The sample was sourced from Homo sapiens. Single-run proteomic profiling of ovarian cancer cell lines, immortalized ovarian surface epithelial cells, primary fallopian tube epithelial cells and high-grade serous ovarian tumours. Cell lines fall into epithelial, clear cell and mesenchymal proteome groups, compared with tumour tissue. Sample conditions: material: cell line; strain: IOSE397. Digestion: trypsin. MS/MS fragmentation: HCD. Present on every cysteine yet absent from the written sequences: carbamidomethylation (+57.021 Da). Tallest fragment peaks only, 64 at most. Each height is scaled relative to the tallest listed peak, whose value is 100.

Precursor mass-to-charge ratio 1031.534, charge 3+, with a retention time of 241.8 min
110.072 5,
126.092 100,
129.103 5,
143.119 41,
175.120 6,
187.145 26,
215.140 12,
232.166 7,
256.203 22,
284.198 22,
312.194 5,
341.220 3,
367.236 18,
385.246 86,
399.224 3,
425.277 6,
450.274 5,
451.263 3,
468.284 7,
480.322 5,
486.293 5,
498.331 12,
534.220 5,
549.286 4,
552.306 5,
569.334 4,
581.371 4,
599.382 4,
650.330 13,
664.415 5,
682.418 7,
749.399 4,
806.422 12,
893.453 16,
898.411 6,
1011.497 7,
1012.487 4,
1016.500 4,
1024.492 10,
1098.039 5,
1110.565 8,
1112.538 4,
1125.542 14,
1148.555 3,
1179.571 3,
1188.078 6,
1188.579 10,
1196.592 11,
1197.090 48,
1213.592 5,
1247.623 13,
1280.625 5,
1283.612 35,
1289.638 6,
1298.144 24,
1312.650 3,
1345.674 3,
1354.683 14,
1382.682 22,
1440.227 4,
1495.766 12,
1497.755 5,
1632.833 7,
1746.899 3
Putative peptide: [Acetyl]-TLKLTTPTYGDLNHLVSATMSGVTTCLR
Est. probability: 55%
Not ruled out: TLK[Acetyl]LTTPTYGDLNHLVSATMSGVTTCLR (45%)
The doubt is over which residue is modified.
Precursor neutral mass: 3091.580 Da
Peak annotations under the best match: y1 = 175.120, y4 = 549.286, y5 = 650.330, y6 = 749.399, y7 = 806.422, y8 = 893.453, y9 = 1024.492, y10 = 1125.542, y11 = 1196.592, y12 = 1283.612, y13 = 1382.682, y14 = 1495.766, y15 = 1632.833, y19^2+ = 1016.500, y20^2+ = 1098.039, y21^2+ = 1148.555, y22^2+ = 1197.090, y23^2+ = 1247.623, y24^2+ = 1298.144, y25^2+ = 1354.683, b3 = 385.246, b4 = 498.331, b5 = 599.382, y11-NH3 = 1179.571, y22-H2O^2+ = 1188.078, y22-NH3^2+ = 1188.579, y24-NH3^2+ = 1289.638, y25-H2O^2+ = 1345.674, b3-H2O = 367.236, b4-H2O = 480.322, b5-H2O = 581.371, b6-H2O = 682.418, int(LT-CO) = 187.145, int(LT) = 215.140, int(PTYGD) = 534.220, immonium H = 110.072